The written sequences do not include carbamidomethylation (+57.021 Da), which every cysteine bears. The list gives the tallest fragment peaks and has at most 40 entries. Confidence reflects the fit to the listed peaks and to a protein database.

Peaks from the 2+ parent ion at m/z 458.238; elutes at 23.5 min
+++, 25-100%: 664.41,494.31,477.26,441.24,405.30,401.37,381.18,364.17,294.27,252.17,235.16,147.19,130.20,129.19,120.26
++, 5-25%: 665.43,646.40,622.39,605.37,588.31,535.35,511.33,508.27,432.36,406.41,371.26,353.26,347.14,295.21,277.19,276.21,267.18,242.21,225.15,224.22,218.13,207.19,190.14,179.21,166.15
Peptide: NHELQFK (almost certain, 99%)
PTMs: none
Theoretical neutral mass: 914.4610 Da
Matched intensity: 72%
Precursor neutral mass: 914.461 Da
Fragment annotation: 120.26 = F immonium | 129.19 = y1-H2O+ | 147.19 = y1+ | 224.22 = a2+ | 235.16 = b2-NH3+ | 252.17 = b2+ | 276.21 = y2-H2O+ | 294.27 = y2+ | 353.26 = a3+ | 364.17 = b3-NH3+ | 381.18 = b3+ | 401.37 = y6++ | 405.30 = y3-NH3+ | 477.26 = b4-NH3+ | 494.31 = b4+ | 535.35 = y4+ | 605.37 = b5-NH3+ | 622.39 = b5+ | 646.40 = y5-H2O+ | 664.41 = y5+ | 665.43 = y5+ 13C

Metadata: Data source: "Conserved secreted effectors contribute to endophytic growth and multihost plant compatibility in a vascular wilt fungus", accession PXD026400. The biological material was derived from Fusarium oxysporum f. sp. lycopersici 4287. Recorded for this sample: strain: 4287; extract: secreted proteins, 3 kDa cutoff concentrate, in-gel trypsin digest. The peptides result from digestion with trypsin. Acquisition was done on LTQ Orbitrap Elite. Fragments were measured at unit resolution, so match them within 0.5 m/z.